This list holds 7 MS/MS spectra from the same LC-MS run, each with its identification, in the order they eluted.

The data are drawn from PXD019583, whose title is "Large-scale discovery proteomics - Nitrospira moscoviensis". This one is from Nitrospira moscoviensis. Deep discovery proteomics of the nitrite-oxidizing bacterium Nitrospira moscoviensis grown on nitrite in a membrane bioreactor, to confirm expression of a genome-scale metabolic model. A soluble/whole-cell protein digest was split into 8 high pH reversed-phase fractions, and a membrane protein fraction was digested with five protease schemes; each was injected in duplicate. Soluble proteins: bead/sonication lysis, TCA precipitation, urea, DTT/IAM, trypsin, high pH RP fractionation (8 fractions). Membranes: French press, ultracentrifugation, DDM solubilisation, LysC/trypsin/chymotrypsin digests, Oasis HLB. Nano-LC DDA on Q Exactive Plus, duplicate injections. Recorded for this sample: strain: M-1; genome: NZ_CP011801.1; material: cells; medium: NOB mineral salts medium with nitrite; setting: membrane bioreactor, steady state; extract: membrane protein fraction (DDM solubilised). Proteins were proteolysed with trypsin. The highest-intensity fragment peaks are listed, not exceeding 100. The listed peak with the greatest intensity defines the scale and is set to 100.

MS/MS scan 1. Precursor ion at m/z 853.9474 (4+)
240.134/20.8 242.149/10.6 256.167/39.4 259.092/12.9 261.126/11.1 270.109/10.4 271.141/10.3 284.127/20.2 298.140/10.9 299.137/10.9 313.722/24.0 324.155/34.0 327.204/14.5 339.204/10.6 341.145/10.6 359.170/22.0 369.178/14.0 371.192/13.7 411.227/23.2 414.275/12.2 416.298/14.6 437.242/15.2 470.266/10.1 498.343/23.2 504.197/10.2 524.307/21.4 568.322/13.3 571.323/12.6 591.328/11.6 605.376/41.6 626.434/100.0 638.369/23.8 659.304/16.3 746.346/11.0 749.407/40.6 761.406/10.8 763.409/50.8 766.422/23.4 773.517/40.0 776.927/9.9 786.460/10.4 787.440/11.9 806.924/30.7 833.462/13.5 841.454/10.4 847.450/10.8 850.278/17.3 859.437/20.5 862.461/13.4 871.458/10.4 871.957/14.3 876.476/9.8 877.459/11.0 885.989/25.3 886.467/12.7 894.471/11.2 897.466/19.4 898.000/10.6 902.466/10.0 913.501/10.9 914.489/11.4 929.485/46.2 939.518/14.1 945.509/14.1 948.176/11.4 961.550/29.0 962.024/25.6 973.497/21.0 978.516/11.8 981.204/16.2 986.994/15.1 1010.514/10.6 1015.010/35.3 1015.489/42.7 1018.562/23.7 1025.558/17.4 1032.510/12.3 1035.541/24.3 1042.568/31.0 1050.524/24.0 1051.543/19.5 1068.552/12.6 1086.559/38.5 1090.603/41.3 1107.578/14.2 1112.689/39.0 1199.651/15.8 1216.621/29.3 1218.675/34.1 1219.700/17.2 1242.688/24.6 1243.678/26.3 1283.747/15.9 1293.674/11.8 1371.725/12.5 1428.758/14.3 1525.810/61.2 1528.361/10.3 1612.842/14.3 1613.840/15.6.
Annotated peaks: [(411.227, "y3 +TYK"), (638.369, "y5 +AR"), (766.422, "y6 +Q"), (929.485, "y7 +Y"), (1042.568, "y8 +L"), (571.323, "y9^2+ +V"), (1242.688, "y10 +T"), (1371.725, "y11 +E"), (1428.758, "y12 +G"), (1525.810, "y13 +P"), (763.409, "y13^2+"), (1612.842, "y14 +S"), (806.924, "y14^2+"), (871.458, "y15^2+ +E"), (1015.010, "y18^2+ +GTE"), (1050.524, "y19^2+ +A"), (256.167, "b3 +ALA"), (327.204, "b4 +A"), (859.437, "b10"), (1086.559, "b13 +LGG"), (1199.651, "b14 +L"), (749.407, "y6-NH3"), (1025.558, "y8-NH3"), (1068.552, "b13-H2O"), (242.149, "internal LAG"), (271.141, "internal AAGA"), (284.127, "internal PGE"), (871.957, "y15^2+ iso1"), (1613.840, "y14 iso1")]
Hits:
1) ALAAGASAVM[Oxidation]LGGLLAGTEESPGETVLYQARTYK picked at isotope +1 (confidence 0.99)
Bond coverage: 19 of 33

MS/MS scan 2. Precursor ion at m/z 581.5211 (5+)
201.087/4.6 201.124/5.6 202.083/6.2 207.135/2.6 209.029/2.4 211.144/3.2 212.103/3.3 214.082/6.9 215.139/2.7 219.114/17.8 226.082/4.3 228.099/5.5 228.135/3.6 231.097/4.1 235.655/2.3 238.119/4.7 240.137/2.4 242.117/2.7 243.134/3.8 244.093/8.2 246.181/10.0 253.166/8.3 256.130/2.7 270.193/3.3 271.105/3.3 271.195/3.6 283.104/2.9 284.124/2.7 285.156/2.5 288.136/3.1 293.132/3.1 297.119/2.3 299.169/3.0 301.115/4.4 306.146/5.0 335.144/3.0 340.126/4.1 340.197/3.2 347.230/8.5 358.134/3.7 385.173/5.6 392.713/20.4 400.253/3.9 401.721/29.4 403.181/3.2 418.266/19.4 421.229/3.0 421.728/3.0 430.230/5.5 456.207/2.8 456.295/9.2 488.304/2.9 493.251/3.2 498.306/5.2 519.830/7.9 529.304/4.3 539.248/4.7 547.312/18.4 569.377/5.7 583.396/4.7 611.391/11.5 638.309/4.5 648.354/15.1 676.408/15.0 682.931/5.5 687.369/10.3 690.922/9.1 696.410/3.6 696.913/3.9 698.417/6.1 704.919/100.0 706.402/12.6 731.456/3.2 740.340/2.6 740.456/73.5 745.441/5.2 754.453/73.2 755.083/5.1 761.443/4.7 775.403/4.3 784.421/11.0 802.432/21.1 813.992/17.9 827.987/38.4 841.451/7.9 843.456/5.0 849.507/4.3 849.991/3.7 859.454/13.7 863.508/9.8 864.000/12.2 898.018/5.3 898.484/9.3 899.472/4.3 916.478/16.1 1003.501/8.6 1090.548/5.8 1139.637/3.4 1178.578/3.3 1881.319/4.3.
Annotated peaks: [(246.181, "y2 +VK"), (347.230, "y3 +T"), (418.266, "y4 +A"), (547.312, "y5 +E"), (648.354, "y6 +T"), (802.432, "y8 +PG"), (401.721, "y8^2+"), (859.454, "y9 +G"), (430.230, "y9^2+"), (916.478, "y10 +G"), (1003.501, "y11 +S"), (1090.548, "y12 +S"), (270.193, "b2 +IR"), (456.295, "b4 +SV"), (569.377, "b5 +I"), (698.417, "b6 +E"), (519.830, "b9^2+ +ALR"), (676.408, "b12^2+ +LAE"), (704.919, "b13^2+ +G"), (754.453, "b14^2+ +V"), (827.987, "b15^2+ +F"), (863.508, "b16^2+ +A"), (400.253, "y4-H2O"), (201.124, "y4-NH3^2+"), (529.304, "y5-H2O"), (687.369, "y7-H2O"), (784.421, "y8-H2O"), (392.713, "y8-H2O^2+"), (841.451, "y9-H2O"), (421.229, "y9-H2O^2+"), (493.251, "y11-H2O^2+"), (253.166, "b2-NH3"), (340.197, "b3-NH3"), (696.410, "b13-NH3^2+"), (745.441, "b14-H2O^2+"), (898.018, "b17-H2O^2+"), (201.087, "internal EA"), (202.083, "internal SGG"), (212.103, "internal GGP"), (215.139, "internal IE-CO"), (219.114, "internal FA"), (231.097, "internal TE"), (238.119, "internal PGT-H2O"), (243.134, "internal IE"), (256.130, "internal PGT"), (288.136, "internal FAS-H2O"), (306.146, "internal FAS"), (385.173, "internal PGTE"), (403.181, "internal TEAT"), (456.207, "internal PGTEA"), (421.728, "y9-H2O^2+ iso1"), (696.913, "b13-NH3^2+ iso1")]
Hits:
1) IRSVIEALRLAEGVFASSSGGPGTEATVK picked at isotope +1 (confidence 0.99)
Bond coverage: 20 of 28

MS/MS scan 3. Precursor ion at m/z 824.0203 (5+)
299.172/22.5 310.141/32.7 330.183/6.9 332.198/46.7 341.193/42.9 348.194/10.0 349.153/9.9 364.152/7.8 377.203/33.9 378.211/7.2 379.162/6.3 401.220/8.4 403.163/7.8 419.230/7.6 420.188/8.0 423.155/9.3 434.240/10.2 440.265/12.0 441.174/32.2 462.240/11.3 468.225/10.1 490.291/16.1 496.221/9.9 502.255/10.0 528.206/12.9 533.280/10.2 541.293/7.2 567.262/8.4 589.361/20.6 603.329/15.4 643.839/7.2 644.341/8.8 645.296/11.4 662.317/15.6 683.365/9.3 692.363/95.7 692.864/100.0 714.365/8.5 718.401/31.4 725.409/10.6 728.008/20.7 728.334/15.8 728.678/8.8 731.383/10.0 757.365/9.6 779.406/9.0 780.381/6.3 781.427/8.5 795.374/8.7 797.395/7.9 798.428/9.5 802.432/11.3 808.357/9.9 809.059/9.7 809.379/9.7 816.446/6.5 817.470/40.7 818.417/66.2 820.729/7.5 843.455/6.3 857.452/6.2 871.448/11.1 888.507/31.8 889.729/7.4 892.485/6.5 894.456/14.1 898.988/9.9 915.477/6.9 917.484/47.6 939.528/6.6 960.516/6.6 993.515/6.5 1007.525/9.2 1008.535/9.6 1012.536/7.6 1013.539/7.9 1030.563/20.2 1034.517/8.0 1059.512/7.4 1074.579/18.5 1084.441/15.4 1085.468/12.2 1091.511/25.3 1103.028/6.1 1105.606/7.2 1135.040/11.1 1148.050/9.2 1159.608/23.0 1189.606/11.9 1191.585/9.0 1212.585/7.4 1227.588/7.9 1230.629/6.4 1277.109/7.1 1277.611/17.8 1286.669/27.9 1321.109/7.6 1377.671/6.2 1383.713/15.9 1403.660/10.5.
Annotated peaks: [(341.193, "y3 +HGK"), (440.265, "y4 +V"), (603.329, "y5 +Y"), (731.383, "y6 +Q"), (818.417, "y7 +S"), (917.484, "y8 +V"), (1030.563, "y9 +L"), (1159.608, "y10 +E"), (332.198, "b3 +FLA"), (857.452, "b10"), (714.365, "y6-NH3"), (1013.539, "y9-NH3"), (1383.713, "y12-H2O"), (692.363, "y12-H2O^2+"), (692.864, "y12-NH3^2+"), (379.162, "internal SQY"), (441.174, "internal PGGGGD")]
Hits:
1) FLALSPGGGGDPLKPGDM[Oxidation]IRDTESGLDLEELVSQYVHGK picked at isotope +2 (confidence 0.90)
Bond coverage: 10 of 38

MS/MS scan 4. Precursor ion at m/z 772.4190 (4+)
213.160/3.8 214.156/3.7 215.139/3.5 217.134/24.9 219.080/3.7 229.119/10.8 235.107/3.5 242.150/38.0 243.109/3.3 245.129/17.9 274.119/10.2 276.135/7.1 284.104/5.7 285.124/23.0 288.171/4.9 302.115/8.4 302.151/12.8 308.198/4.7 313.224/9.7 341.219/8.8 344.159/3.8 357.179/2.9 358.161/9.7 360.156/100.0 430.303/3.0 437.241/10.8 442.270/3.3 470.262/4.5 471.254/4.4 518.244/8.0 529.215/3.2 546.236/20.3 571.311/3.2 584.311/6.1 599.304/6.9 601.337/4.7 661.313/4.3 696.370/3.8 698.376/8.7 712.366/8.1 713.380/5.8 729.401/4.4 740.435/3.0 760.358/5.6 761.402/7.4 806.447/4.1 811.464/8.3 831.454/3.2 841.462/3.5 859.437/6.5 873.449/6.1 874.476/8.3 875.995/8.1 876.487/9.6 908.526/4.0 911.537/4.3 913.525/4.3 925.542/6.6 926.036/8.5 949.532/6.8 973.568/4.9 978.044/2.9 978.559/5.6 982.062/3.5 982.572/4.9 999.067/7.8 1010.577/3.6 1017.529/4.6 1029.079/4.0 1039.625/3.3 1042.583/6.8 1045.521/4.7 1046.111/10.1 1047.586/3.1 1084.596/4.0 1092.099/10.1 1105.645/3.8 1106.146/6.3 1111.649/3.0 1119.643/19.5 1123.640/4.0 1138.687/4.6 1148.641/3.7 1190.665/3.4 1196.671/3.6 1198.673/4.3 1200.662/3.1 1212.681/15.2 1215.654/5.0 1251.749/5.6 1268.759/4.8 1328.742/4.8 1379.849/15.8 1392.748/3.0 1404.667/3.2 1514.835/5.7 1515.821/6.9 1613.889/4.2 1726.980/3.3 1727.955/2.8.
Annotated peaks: [(302.151, "y2 +WP"), (242.150, "b3 +AGI"), (341.219, "b4 +V"), (470.262, "b5 +E"), (599.304, "b6 +E"), (698.376, "b7 +V"), (811.464, "b8 +L"), (1123.640, "b11 +VGR"), (1251.749, "b12 +K"), (1379.849, "b13 +K"), (908.526, "b17^2+"), (982.062, "b18^2+ +F"), (1046.111, "b19^2+ +Q"), (1119.643, "b20^2+ +F"), (1212.681, "b21^2+ +W"), (546.236, "y4-H2O"), (949.532, "b10-H2O"), (1105.645, "b11-H2O"), (973.568, "b18-NH3^2+"), (214.156, "a3"), (313.224, "a4"), (442.270, "a5"), (571.311, "a6"), (308.198, "internal PPL"), (358.161, "internal VEE"), (360.156, "internal PFD"), (437.241, "internal PPLE"), (584.311, "internal PPLEF"), (712.366, "internal PPLEFQ"), (982.572, "b18^2+ iso1")]
Hits:
1) AGIVEEVLVGRKKPPLEFQFWPFDWP picked at isotope +2 (confidence 0.99)
Bond coverage: 15 of 25

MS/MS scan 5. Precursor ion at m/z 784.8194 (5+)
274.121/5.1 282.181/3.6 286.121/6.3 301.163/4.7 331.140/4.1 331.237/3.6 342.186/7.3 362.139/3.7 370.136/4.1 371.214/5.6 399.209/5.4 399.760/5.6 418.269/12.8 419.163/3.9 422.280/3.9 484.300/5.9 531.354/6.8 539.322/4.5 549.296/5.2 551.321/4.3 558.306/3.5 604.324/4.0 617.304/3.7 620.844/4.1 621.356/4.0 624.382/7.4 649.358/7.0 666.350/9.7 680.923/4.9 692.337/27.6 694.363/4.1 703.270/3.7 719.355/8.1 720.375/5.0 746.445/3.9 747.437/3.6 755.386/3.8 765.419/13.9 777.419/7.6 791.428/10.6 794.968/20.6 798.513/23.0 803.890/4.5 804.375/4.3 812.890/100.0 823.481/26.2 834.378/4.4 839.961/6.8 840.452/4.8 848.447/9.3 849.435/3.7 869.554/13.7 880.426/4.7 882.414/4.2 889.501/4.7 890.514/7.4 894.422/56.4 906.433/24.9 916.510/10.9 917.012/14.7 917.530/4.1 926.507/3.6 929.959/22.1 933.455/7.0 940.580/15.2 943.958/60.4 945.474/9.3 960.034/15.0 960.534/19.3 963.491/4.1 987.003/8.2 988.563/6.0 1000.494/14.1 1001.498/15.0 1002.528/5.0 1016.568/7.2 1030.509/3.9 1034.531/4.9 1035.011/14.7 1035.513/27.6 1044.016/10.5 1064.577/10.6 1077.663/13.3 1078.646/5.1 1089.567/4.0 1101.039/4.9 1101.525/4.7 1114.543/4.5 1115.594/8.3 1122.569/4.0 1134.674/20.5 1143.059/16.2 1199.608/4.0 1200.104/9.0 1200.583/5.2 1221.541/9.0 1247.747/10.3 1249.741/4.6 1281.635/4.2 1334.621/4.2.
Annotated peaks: [(331.237, "y3 +AIK"), (418.269, "y4 +S"), (531.354, "y5 +I"), (798.513, "y8 +PAV"), (399.760, "y8^2+"), (869.554, "y9 +A"), (940.580, "y10 +A"), (1077.663, "y11 +H"), (539.322, "y11^2+"), (1134.674, "y12 +G"), (1247.747, "y13 +L"), (624.382, "y13^2+"), (680.923, "y14^2+ +I"), (746.445, "y15^2+ +M"), (794.968, "y16^2+ +P"), (823.481, "y17^2+ +G"), (916.510, "y18^2+ +W"), (960.034, "y19^2+ +S"), (1016.568, "y20^2+ +L"), (765.419, "y22^3+ +YV"), (301.163, "b3 +GSR"), (692.337, "b6 +LYD"), (906.433, "b8 +VD"), (617.304, "b11^2+ +GNR"), (755.386, "b13^2+ +YL"), (812.890, "b14^2+ +D"), (894.422, "b15^2+ +Y"), (943.958, "b16^2+ +V"), (1000.494, "b17^2+ +L"), (1044.016, "b18^2+ +S"), (803.890, "b14-H2O^2+"), (804.375, "b14-NH3^2+"), (1035.011, "b18-H2O^2+"), (1035.513, "b18-NH3^2+"), (274.121, "internal SW"), (286.121, "internal GPM"), (331.140, "internal SWG"), (342.186, "internal PMI"), (399.209, "internal GPMI"), (917.012, "y18^2+ iso1"), (960.534, "y19^2+ iso1")]
Hits:
1) GSRLYDVDGNRYLDYVLSWGPMILGHAAPAVISAIK picked at isotope +2 (confidence 0.99)
Bond coverage: 23 of 35

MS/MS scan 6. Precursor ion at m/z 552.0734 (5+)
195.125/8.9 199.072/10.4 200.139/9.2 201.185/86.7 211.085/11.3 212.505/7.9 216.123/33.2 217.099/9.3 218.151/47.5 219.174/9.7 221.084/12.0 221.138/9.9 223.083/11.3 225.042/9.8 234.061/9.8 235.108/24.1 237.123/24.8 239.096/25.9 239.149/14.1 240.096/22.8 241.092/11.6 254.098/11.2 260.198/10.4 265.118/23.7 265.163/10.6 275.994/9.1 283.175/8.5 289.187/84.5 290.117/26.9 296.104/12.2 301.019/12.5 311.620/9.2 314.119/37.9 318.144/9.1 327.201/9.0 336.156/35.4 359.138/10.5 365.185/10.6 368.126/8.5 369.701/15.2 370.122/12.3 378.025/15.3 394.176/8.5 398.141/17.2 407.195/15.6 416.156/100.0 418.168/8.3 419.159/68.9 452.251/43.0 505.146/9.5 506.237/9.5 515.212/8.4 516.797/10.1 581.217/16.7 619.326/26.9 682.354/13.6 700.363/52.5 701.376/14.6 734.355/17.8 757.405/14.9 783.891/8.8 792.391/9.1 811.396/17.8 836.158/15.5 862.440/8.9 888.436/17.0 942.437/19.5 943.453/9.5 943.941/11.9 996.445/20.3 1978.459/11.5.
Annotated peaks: [(218.151, "y2 +AK"), (289.187, "y3 +A"), (452.251, "y4 +Y"), (700.363, "y6 +FT"), (506.237, "b4"), (996.445, "b8"), (942.437, "b15^2+"), (200.139, "y2-H2O"), (682.354, "y6-H2O"), (235.108, "a2"), (318.144, "internal TYA-H2O"), (336.156, "internal TYA"), (407.195, "internal TYAA")]
Hits:
1) FDSRFLDDMLRVSWDTAFTYAAK picked at isotope +1 (confidence 0.90)
Bond coverage: 7 of 22

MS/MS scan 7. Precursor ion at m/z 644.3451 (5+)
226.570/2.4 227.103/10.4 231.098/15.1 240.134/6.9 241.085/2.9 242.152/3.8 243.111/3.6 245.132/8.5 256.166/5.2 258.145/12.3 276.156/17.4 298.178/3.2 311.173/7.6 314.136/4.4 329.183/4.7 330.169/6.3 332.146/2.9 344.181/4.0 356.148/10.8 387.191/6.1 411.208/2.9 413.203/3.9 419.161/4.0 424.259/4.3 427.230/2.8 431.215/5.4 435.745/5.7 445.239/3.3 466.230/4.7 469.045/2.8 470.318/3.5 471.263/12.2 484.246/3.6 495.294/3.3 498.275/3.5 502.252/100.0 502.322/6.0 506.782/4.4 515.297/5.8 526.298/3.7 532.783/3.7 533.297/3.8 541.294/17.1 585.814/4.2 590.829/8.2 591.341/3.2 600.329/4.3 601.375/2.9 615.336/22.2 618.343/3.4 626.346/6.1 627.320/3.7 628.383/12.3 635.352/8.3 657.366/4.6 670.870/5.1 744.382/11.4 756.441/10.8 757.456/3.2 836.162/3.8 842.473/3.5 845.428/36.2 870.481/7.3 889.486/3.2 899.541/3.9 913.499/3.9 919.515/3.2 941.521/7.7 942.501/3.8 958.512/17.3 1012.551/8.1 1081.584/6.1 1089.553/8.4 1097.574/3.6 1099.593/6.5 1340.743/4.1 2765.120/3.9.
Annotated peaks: [(276.156, "y2 +EK"), (502.252, "y4 +PE"), (615.336, "y5 +I"), (744.382, "y6 +E"), (845.428, "y7 +T"), (958.512, "y8 +I"), (1089.553, "y9 +M"), (515.297, "b5"), (628.383, "b6 +L"), (756.441, "b7 +Q"), (870.481, "b8 +N"), (435.745, "b8^2+"), (941.521, "b9 +A"), (471.263, "b9^2+"), (1012.551, "b10 +A"), (506.782, "b10^2+"), (1099.593, "b11 +S"), (635.352, "b13^2+ +VA"), (1340.743, "b14 +A"), (670.870, "b14^2+"), (258.145, "y2-H2O"), (387.191, "y3-H2O"), (484.246, "y4-H2O"), (585.814, "y10-H2O^2+"), (427.230, "b4-NH3"), (1081.584, "b11-H2O"), (541.294, "b11-H2O^2+"), (590.829, "b12-H2O^2+"), (626.346, "b13-H2O^2+"), (227.103, "internal PE"), (231.098, "internal TE"), (242.152, "internal LQ"), (243.111, "internal QN"), (245.132, "internal LM"), (256.166, "internal AAL"), (314.136, "internal TTE-H2O"), (329.183, "internal AASV"), (330.169, "internal TEV"), (332.146, "internal TTE"), (344.181, "internal ITE"), (356.148, "internal PEE"), (431.215, "internal TTEV")]
Hits:
1) VSRTALQNAASVAALMLTTEVMITEIPEEK picked at isotope +1 (confidence 0.99)
Bond coverage: 16 of 29